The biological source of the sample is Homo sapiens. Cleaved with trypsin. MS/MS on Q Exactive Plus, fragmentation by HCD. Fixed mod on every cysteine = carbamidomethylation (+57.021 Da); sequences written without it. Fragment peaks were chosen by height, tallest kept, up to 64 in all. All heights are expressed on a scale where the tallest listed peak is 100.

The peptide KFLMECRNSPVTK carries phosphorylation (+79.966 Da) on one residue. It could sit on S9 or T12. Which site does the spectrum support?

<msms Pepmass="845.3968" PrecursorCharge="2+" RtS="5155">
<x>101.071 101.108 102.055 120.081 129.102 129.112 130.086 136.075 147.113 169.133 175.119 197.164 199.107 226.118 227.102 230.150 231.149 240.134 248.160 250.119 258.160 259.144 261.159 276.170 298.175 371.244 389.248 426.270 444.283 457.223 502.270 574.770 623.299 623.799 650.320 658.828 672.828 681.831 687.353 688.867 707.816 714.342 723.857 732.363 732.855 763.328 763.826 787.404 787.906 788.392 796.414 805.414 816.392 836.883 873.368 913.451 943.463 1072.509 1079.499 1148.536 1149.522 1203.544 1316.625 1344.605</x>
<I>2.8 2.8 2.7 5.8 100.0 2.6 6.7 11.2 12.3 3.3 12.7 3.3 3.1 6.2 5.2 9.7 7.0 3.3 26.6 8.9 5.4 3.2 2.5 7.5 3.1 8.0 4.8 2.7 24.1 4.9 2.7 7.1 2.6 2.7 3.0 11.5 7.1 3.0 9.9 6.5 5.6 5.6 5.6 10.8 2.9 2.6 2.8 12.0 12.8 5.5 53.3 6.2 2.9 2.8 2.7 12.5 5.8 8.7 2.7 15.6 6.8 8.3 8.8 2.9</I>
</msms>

y2 at 248.160 and y4 at 444.283: consistent with S9, not with T12. It is on S9, making the peptide KFLMECRNS(ph)PVTK.

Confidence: very high
Peak identities:
147.113  y1
248.160  y2
444.283  y4
707.816  y11 2+
276.170  b2
389.248  b3
1079.499  b8
129.102  y1-H2O
130.086  y1-NH3
230.150  y2-H2O
426.270  y4-H2O
943.463  y8-H3PO4
1072.509  y9-H3PO4
1203.544  y10-H3PO4
1316.625  y11-H3PO4
658.828  y11-H3PO4 2+
732.363  y12-H3PO4 2+
258.160  b2-H2O
259.144  b2-NH3
371.244  b3-H2O
1148.536  b9-H3PO4
574.770  b9-H3PO4 2+
623.299  b10-H3PO4 2+
672.828  b11-H3PO4 2+
763.328  b12-H2O 2+
763.826  b12-NH3 2+
101.108  a1
796.414  p-H3PO4 2+
836.883  p-NH3 2+
261.159  internal-FL
298.175  internal-PVT
102.055  E immonium
120.081  F immonium
129.112  R immonium
623.799  b10-H3PO4 2+ M+1